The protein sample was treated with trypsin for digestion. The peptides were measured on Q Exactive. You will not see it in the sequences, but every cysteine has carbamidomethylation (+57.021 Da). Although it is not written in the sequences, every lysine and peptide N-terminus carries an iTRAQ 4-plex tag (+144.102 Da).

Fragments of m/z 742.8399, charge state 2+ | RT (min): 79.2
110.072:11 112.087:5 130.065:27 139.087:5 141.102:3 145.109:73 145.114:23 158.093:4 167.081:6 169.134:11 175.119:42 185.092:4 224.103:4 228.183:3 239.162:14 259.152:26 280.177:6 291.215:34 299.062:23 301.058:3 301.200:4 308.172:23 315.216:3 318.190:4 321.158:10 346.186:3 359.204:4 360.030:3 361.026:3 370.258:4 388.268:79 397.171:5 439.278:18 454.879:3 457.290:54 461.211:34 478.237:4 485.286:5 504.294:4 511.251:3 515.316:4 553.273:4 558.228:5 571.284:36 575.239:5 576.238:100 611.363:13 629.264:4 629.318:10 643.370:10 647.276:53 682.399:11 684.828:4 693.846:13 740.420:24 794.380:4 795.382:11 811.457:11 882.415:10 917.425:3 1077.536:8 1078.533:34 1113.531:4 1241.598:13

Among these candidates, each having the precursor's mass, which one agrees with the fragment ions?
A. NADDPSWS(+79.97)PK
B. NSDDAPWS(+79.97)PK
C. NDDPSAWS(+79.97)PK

Best fit: B

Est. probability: 99%
Peak identities: tag ion 145.109 | b(1) 259.152 | y(1) 291.215 | a(2) 318.190 | b(2) 346.186 | y(2)-18 370.258 | y(2) 388.268 | y(3)-98 457.290 | b(3) 461.211 | b(4)-18 558.228 | b(4) 576.238 | b(5)-18 629.264 | y(4)-98 643.370 | b(5) 647.276 | p-98^2 693.846 | y(5)-98 740.420 | y(6)-98 811.457